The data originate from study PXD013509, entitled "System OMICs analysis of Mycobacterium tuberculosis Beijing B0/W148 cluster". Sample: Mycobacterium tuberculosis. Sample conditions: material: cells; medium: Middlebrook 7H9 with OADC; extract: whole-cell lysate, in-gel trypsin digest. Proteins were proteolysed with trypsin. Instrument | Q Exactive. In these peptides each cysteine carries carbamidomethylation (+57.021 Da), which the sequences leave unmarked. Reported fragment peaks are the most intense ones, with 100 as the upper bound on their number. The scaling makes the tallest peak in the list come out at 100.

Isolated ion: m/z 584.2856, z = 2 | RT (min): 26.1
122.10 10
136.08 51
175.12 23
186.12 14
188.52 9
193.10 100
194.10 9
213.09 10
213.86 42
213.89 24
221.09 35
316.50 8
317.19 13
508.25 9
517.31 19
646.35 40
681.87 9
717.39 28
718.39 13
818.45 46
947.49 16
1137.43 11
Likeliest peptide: GYETAESLAAR
Match confidence: 0.99
Also possible: none in contention
Error: -0.1 ppm
Cleavages seen: 7 of 10
Protein match: Probable acyl-CoA dehydrogenase FadE10 (fadE10, P9WQF7)
Protein positions: 391-401
Protein's organism: Mycobacterium tuberculosis
Neutral mass: 1166.557 Da
Annotation: 175.12 y1; 317.19 y3; 517.31 y5; 646.35 y6; 717.39 y7; 818.45 y8; 947.49 y9; 221.09 b2; 193.10 a2; 136.08 immonium Y